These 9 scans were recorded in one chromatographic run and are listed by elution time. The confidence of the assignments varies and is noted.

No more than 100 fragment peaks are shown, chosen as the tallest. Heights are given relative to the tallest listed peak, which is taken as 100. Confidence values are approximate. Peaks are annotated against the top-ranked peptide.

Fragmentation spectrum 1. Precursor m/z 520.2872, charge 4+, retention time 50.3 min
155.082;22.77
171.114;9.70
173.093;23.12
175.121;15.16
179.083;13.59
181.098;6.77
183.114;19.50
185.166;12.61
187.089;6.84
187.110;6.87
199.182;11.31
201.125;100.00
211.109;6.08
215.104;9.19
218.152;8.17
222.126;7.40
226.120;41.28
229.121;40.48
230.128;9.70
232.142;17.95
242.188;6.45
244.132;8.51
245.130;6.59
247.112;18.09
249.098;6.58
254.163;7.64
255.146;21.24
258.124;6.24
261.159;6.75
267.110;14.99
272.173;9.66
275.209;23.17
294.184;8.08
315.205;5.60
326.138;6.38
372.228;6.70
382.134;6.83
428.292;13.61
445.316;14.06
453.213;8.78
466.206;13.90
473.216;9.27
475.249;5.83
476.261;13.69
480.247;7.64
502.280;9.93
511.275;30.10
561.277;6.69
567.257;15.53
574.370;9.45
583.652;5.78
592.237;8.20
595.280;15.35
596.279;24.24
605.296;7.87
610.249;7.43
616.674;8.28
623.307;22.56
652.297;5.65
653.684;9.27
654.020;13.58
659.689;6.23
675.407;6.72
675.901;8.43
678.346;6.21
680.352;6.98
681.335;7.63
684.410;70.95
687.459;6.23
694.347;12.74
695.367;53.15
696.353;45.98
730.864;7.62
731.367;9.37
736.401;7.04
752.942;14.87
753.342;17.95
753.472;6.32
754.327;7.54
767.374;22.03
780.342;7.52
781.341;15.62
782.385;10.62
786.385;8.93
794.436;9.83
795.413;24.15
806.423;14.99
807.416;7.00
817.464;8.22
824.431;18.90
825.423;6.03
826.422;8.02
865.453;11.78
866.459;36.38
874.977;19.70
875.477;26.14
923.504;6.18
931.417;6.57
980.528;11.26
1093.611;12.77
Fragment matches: -
First choice: not identified
Measured neutral mass: 2077.120 Da

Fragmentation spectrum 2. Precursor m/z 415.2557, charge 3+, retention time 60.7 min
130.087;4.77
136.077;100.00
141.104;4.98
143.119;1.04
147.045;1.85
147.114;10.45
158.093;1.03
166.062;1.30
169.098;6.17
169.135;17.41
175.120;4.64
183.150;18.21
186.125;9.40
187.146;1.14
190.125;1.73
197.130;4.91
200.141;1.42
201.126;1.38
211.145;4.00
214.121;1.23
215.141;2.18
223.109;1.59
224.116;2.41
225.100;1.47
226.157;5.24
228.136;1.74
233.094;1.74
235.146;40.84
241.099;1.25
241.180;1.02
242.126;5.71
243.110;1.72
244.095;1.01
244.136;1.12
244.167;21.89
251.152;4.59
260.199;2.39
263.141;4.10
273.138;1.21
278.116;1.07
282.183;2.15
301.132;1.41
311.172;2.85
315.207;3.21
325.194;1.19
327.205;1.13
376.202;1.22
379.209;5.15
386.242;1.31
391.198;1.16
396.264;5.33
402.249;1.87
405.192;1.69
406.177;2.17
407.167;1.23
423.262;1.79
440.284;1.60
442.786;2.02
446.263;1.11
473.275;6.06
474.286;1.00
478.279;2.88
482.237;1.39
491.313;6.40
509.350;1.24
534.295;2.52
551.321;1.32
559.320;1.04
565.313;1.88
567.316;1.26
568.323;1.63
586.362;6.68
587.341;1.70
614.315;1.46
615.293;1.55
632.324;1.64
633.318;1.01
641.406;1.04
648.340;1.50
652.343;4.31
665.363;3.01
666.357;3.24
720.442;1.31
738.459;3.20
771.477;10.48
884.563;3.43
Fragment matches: 130.087 [y1-NH3+] | 136.077 [imm. Y] | 141.104 [int. AP-CO] | 147.114 [y1+] | 169.098 [int. AP] | 169.135 [int. VP-CO] | 183.150 [int. PI-CO] | 197.130 [int. VP] | 211.145 [int. PI] | 226.157 [y2-H2O+] | 228.136 [y5-H2O++] | 235.146 [a2+] | 244.167 [y2+] | 263.141 [b2+] | 315.207 [y3+] | 386.242 [b6++] | 396.264 [int. PIK[+57.0215]] | 442.786 [y8++] | 473.275 [b4+] | 491.313 [y9++] | 509.350 [int. PIK[+57.0215]I] | 586.362 [y6+] | 771.477 [b6+] | 884.563 [y8+]
First choice: YVPIK[+57.0215]IGTAPK
ID confidence: 0.75
Measured neutral mass: 1242.745 Da

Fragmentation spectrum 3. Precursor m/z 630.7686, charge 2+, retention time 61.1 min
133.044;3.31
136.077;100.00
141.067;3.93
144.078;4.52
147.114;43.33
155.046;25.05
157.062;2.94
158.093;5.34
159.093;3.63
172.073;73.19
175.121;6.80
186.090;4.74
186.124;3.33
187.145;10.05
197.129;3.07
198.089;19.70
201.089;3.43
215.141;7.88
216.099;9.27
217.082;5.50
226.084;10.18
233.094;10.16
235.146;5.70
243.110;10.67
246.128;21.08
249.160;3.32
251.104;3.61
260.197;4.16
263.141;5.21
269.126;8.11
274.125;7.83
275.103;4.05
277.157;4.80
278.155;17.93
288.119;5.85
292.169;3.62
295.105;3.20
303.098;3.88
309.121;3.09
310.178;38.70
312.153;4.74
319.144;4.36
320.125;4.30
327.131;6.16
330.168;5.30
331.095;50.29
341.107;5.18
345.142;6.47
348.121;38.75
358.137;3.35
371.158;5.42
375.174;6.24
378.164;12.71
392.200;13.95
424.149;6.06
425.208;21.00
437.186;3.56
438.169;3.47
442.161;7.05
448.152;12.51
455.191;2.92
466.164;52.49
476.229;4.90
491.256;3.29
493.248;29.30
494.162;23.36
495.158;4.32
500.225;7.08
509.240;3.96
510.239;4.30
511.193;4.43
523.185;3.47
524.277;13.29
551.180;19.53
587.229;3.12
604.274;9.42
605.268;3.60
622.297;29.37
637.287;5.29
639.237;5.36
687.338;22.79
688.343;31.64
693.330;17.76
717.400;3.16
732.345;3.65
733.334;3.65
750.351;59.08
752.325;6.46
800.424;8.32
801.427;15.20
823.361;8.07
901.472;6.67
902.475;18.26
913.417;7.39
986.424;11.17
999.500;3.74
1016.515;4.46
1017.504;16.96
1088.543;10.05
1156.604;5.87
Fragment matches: -
First choice: no reliable match
Measured neutral mass: 1259.523 Da

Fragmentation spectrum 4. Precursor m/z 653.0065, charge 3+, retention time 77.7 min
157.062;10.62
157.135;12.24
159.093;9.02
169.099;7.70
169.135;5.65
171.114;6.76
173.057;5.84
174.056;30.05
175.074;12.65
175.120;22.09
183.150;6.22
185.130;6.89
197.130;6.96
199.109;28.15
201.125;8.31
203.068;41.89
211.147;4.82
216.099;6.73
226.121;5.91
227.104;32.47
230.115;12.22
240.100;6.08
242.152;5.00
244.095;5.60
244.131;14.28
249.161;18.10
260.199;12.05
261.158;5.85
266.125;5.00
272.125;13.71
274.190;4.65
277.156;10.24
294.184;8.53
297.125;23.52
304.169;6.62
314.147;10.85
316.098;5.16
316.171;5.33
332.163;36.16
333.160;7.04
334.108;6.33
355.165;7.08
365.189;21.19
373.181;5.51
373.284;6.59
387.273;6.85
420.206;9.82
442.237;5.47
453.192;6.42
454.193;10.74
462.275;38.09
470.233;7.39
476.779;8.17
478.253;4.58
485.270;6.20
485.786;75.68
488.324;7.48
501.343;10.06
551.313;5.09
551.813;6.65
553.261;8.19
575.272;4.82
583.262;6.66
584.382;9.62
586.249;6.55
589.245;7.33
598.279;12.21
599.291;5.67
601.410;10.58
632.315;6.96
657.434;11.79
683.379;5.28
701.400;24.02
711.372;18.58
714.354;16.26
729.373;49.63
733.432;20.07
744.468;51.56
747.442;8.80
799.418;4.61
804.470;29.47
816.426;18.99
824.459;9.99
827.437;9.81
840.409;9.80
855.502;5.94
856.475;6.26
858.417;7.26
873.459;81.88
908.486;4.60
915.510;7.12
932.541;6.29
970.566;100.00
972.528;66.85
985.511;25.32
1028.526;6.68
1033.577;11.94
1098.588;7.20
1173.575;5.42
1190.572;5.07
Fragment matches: 365.189 [y6++] | 632.315 [y5+] | 714.354 [b6+] | 729.373 [y6+] | 827.437 [b7+] | 840.409 [y7-H2O+] | 858.417 [y7+] | 985.511 [b9+] | 1028.526 [y9+] | 1098.588 [b10+]
First choice: KPLEMDITGLEPGHQYK isolated at M+1
ID confidence: 0.85
Intensity explained: 11%
Protein: Hemolin (A0A8R2M820)
Measured neutral mass: 1955.998 Da (M+1 peak)
Order taken from the database: K1-D6, G13-K17

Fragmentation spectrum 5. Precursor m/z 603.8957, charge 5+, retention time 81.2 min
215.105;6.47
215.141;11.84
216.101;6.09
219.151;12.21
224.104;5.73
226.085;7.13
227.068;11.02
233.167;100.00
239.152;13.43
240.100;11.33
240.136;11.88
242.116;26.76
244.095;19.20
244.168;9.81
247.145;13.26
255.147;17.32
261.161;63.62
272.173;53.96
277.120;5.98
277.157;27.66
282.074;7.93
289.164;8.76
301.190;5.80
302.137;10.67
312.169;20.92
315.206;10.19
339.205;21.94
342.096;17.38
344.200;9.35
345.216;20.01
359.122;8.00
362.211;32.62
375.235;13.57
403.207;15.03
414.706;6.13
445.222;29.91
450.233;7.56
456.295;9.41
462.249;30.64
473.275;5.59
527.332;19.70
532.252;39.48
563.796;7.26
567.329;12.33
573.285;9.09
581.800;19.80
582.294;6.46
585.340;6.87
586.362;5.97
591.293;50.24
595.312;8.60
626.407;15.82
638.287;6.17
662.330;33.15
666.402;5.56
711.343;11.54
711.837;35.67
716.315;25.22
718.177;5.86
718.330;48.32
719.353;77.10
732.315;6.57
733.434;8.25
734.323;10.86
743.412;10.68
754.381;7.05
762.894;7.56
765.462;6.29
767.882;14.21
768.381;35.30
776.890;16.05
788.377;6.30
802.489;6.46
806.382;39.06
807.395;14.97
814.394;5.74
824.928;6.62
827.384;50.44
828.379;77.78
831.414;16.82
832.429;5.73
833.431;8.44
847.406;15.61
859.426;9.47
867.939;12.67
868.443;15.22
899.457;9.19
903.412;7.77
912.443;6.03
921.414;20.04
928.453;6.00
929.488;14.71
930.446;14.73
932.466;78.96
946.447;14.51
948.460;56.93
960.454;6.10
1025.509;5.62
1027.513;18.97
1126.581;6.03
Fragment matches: 216.101 [int. SGA] | 239.152 [b2-H2O+] | 240.136 [b2-NH3+] | 255.147 [y2-NH3+] | 272.173 [y2+] | 302.137 [int. SVD] | 359.122 [int. DQD] | 445.222 [y3-NH3+] | 462.249 [y3+] | 573.285 [y4-H2O+] | 591.293 [y4+] | 662.330 [y5+] | 711.343 [b12-H2O++] | 711.837 [b12-NH3++] | 719.353 [y6+] | 767.882 [b13-H2O++] | 768.381 [b13-NH3++] | 776.890 [b13++] | 788.377 [y7-H2O+] | 806.382 [y7+] | 833.431 [b14++] | 867.939 [b15-H2O++] | 868.443 [b15-H2O++ 13C] | 921.414 [y8+] | 1025.509 [b9-NH3+]
First choice: QKAEVYSHVHMELISVDQDSGAEW[+3.9949]PR
ID confidence: 0.40
Measured neutral mass: 3014.442 Da

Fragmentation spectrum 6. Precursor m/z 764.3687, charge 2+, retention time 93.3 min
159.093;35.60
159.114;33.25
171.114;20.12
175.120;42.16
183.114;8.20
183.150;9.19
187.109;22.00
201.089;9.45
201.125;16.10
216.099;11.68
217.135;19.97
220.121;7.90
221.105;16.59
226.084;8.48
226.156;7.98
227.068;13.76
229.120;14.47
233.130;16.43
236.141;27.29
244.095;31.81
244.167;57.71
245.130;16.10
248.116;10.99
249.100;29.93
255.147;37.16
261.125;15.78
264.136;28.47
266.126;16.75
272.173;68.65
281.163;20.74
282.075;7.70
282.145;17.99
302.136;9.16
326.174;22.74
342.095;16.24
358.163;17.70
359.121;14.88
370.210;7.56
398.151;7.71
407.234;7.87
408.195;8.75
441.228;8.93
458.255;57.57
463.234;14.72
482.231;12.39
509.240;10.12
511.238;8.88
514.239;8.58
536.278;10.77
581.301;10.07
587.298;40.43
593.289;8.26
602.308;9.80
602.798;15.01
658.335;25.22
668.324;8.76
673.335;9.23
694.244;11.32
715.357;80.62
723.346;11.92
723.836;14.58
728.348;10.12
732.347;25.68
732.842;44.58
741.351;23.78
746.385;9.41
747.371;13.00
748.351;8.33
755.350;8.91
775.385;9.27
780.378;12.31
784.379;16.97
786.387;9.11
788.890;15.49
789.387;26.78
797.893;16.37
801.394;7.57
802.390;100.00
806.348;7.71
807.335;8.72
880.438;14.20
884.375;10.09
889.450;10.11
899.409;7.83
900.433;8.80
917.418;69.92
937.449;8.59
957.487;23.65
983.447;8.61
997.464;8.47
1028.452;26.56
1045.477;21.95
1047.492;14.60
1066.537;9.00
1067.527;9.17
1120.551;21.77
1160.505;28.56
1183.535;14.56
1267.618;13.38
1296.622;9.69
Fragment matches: -
First choice: none found
Measured neutral mass: 1526.723 Da

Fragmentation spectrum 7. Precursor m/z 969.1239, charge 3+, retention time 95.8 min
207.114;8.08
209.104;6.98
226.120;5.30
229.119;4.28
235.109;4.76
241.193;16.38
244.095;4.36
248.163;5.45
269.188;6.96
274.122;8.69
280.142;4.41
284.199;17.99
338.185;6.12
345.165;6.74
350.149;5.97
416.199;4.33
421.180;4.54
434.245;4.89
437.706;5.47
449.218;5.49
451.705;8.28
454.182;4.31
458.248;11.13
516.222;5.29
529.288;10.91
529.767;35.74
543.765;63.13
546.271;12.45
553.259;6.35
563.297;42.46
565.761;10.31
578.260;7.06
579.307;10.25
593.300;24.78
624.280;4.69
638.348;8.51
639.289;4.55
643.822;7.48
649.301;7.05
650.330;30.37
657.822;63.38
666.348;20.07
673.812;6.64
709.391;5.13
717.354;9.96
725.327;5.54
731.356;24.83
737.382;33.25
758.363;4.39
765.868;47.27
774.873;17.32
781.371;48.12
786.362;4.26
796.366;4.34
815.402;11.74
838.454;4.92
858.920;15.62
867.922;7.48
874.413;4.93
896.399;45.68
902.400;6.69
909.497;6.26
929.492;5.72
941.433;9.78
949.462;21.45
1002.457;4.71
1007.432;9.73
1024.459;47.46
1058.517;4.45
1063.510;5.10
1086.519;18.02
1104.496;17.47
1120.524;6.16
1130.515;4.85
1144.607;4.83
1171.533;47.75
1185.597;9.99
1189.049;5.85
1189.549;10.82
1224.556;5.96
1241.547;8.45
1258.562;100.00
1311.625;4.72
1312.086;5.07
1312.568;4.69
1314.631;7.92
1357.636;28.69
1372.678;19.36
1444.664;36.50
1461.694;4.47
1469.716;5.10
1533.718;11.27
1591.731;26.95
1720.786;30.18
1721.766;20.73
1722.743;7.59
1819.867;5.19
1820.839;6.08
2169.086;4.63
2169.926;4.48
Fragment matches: -
First choice: unidentified
Measured neutral mass: 2904.350 Da

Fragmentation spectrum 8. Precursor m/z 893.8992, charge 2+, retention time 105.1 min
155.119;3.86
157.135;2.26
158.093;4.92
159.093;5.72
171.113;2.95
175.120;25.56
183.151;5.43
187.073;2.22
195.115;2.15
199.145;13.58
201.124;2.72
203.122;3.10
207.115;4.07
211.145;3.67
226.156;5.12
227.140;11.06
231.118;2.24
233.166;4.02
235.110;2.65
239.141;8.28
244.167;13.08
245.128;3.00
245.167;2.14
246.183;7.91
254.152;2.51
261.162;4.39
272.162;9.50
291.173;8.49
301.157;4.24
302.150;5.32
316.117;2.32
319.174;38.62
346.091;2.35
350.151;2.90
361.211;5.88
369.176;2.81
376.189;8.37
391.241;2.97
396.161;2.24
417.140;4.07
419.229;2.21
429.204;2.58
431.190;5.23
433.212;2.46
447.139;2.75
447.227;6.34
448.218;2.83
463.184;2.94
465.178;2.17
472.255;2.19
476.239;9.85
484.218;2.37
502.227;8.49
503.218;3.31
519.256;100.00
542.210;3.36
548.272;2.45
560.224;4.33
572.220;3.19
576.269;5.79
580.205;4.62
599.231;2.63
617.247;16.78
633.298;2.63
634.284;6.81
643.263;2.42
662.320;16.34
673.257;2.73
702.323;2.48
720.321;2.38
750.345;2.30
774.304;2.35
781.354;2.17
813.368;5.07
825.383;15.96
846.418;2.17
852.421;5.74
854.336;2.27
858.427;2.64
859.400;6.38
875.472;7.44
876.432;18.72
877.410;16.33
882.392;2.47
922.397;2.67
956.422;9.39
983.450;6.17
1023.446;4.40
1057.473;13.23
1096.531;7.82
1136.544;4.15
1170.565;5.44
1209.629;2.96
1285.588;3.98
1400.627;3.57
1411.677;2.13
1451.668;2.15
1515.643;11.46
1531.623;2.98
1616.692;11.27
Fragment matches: 159.093 [imm. W] | 171.113 [b1+] | 244.167 [a2+] | 246.183 [y2+] | 254.152 [b2-H2O+] | 272.162 [b2+] | 346.091 [int. DDD] | 361.211 [y3+] | 369.176 [b3-H2O+] | 396.161 [int. TMY] | 447.139 [int. TDDD] | 465.178 [int. YWD] | 476.239 [y4+] | 580.205 [int. YWDD] | 599.231 [b5-H2O+] | 617.247 [b5+] | 662.320 [y5+] | 813.368 [b7-H2O+] | 825.383 [y6+] | 956.422 [y7+] | 1057.473 [y8+] | 1170.565 [y9+] | 1285.588 [y10+] | 1400.627 [y11+] | 1515.643 [y12+] | 1616.692 [y13+]
First choice: [+57.0215]-ITDDDLTMYWDDVK
ID confidence: 0.90
Precursor error: +4.0 ppm
Intensity explained: 28%
Measured neutral mass: 1785.784 Da
Order taken from the database: V13-K14

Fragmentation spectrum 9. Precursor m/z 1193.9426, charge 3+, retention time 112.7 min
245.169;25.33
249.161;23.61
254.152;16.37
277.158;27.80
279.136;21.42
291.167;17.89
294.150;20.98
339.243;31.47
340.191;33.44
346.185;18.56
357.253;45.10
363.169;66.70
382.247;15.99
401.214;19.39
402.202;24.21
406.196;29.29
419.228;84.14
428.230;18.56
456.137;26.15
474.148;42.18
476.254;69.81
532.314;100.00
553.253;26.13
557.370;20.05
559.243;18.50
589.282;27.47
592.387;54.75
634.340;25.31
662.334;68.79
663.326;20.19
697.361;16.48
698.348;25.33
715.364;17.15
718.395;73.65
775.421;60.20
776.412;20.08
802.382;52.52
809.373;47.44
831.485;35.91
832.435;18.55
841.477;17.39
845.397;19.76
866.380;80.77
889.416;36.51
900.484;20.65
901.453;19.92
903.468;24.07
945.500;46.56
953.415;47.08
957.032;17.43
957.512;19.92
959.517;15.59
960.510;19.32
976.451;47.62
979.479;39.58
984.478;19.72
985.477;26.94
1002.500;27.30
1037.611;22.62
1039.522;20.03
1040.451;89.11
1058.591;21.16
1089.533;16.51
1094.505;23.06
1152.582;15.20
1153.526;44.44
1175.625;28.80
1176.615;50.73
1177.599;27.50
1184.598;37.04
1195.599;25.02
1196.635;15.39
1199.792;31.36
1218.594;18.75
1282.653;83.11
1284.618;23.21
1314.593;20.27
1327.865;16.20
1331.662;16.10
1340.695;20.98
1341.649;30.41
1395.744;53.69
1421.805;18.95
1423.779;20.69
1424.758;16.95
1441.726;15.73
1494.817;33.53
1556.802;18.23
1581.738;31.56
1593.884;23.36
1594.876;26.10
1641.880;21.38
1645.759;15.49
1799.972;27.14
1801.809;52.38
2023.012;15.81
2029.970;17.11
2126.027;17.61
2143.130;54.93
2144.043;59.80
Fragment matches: 294.150 [y2+] | 553.253 [y4+] | 697.361 [b7-H2O+] | 698.348 [b7-NH3+] | 715.364 [b7+] | 802.382 [y7-CH4SO+] | 866.380 [y7+] | 889.416 [y8-CH4SO+] | 901.453 [b8+] | 953.415 [y8+] | 976.451 [y9-CH4SO+] | 984.478 [b9-H2O+] | 985.477 [b9-NH3+] | 1002.500 [b9+] | 1040.451 [y9+] | 1089.533 [y10-CH4SO+] | 1153.526 [y10+] | 1195.599 [b11-NH3+] | 1331.662 [y12-CH4SO+] | 1494.817 [b14+] | 1593.884 [b15+] | 1594.876 [b15+ 13C] | 1645.759 [y14+]
First choice: VTNTGLEWTPIKPGVPEISYLEISSPTDMQM[+15.9949]K isolated at M+2
ID confidence: 0.80
Competing matches: VTNTGLEWTPIKPGVPEISYLEISSPTDM[+15.9949]QMK isolated at M+2, probability 0.10
Protein: Carboxylic ester hydrolase (Bmcce-7, E1CGA6)
Measured neutral mass: 3578.806 Da (M+2 peak)

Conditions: The sample analysed here came from Bombyx mori. The protein sample was treated with trypsin for digestion. Acquisition details: instrument Orbitrap Exploris 480, fragmentation HCD.